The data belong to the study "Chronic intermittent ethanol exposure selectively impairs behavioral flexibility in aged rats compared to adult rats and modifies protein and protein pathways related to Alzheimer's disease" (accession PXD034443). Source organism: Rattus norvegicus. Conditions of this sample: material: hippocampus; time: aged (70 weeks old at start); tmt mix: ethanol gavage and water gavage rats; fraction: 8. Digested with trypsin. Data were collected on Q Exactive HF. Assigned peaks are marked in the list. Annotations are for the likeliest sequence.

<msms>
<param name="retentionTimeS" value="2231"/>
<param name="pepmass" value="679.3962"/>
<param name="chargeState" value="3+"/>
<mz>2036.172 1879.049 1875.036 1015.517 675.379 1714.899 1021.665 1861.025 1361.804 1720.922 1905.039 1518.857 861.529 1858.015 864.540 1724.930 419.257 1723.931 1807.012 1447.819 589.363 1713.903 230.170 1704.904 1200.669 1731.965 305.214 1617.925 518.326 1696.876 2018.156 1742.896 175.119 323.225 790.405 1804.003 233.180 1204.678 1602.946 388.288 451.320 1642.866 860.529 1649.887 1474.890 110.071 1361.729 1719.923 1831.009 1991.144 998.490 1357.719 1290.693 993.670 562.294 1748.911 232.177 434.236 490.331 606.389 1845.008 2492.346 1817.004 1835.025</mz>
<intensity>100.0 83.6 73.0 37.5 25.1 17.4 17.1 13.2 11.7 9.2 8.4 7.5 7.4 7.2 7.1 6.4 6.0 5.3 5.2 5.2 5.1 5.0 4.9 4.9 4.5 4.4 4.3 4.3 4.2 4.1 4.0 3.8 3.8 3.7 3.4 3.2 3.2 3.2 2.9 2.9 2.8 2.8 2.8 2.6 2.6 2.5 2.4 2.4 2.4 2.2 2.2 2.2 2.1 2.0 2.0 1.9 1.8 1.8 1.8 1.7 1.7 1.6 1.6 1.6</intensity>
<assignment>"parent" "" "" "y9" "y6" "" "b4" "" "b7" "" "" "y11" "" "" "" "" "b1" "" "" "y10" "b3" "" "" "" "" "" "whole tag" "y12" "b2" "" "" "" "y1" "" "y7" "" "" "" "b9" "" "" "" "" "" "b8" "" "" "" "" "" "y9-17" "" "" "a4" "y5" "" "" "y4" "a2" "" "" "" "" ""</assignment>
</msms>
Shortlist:
  [TMTpro]-NVAK[TMTpro]PQDLQTTGR (prob. 0.99)
Formula: C75[13C]14H152N22[15N]4O27; Theoretical neutral mass: 2035.1671 Da; Mass error: -0.2 ppm; Bond coverage: 9 of 12; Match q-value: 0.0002; Measured neutral mass: 2035.167 Da; Residues whose order the peaks leave open: P5-Q6, T10-G12